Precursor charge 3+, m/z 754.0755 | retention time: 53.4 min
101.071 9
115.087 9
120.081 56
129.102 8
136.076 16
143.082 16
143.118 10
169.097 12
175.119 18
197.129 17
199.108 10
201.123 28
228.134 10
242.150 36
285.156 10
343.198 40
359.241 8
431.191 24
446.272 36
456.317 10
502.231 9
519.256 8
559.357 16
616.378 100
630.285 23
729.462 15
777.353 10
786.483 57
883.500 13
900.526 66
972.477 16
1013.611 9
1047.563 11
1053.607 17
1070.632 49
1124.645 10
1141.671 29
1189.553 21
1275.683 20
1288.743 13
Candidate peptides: {"AAVTPAFDAQFAGLNGLGISLAR": "99%"}
PTMs: none | Elemental formula: C102H162N28O30 | Calculated mass: 2259.2012 Da | Explained intensity: 85% | Bond coverage: 15 of 22
Interpreted peaks:
101.071,immonium Q
115.087,a2
120.081,immonium F
143.082,b2
169.097,internal PA
175.119,y1
199.108,internal TP
201.123,internal VT
228.134,internal LN
242.150,b3
285.156,internal GLN
343.198,b4
359.241,y3
431.191,internal PAFD
446.272,y4
502.231,internal PAFDA
559.357,y5
616.378,y6
630.285,internal PAFDAQ
729.462,y7
786.483,y8
883.500,y9-NH3
900.526,y9
972.477,b10
1013.611,y10
1053.607,y11-NH3
1070.632,y11
1124.645,y12-NH3
1141.671,y12
1288.743,y13

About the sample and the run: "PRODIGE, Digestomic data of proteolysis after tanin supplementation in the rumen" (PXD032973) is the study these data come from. This sample is of Medicago x varia origin. The proteins underwent trypsin digestion.